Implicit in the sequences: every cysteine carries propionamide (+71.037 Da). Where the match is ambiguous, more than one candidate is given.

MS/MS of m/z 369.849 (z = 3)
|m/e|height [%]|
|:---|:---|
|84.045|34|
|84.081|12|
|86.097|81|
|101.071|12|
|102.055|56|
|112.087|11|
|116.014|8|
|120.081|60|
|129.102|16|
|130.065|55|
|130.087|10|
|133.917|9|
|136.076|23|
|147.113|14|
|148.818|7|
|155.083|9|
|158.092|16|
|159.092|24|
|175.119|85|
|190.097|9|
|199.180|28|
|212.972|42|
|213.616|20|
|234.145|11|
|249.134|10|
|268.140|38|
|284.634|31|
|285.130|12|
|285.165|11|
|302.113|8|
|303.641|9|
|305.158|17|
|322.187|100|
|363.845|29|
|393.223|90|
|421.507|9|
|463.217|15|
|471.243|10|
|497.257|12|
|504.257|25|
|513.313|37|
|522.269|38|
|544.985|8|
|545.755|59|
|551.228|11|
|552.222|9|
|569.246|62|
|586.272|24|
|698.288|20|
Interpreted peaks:
ion	m/z
y1 +R	175.119
y2 +F	322.187
y3 +A	393.223
y4 +E	522.269
b2 +QR	285.165
b3 +W	471.243
b4 +D	586.272
y1-17	158.092
y2-17	305.158
y4-18	504.257
b2-17	268.140
b4-17	569.246
b4-18(2+)	284.634
b4-17(2+)	285.130
b5-17	698.288
a1	101.071
precursor-18(3+)	363.845
WD internal	302.113
immonium E-18	84.045
immonium E	102.055
immonium R-17	112.087
immonium F	120.081
immonium W	159.092
Candidate: QRWDEAFR (prob. 99%)
Calculated mass: 1106.5257 Da
Matched intensity: 60%
Bond coverage: 6 of 7
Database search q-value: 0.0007
Protein: DNA repair nuclease/redox regulator APEX1 (APEX1, P23196)
Position in protein: 186-193
Neutral mass: 1106.525 Da
Order not shown by the fragments: Q1-R2

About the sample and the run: The sample was taken from Bos taurus. The proteins were cleaved with trypsin. The data come from Q Exactive HF.